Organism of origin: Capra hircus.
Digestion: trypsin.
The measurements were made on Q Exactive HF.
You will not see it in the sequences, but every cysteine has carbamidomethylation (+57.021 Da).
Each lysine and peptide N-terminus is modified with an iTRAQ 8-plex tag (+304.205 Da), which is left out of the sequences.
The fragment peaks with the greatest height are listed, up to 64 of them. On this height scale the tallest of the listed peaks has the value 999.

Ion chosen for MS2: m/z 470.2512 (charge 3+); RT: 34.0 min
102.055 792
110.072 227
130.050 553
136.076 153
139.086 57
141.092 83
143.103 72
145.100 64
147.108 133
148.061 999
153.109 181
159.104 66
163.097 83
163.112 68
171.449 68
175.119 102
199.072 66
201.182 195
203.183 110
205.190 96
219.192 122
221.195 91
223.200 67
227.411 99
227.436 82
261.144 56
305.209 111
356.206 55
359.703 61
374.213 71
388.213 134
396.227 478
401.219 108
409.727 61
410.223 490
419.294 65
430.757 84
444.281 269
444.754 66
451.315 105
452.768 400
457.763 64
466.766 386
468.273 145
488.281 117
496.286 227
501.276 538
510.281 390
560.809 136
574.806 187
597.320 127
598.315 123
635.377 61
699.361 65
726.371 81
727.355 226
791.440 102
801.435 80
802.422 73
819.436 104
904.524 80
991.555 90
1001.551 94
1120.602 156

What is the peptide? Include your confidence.
1. RPCTLSELE, confident

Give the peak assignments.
{"102.055": "Imm-E", "130.050": "y1-18", "148.061": "y1", "261.144": "y2", "305.209": "cleaved tag", "359.703": "b3^2+", "401.219": "b4-18^2+", "410.223": "b4^2+", "457.763": "b5-18^2+", "466.766": "b5^2+", "501.276": "b6-18^2+", "510.281": "b6^2+", "574.806": "b7^2+", "801.435": "b4-18", "802.422": "b4-17", "819.436": "b4", "1001.551": "b6-18"}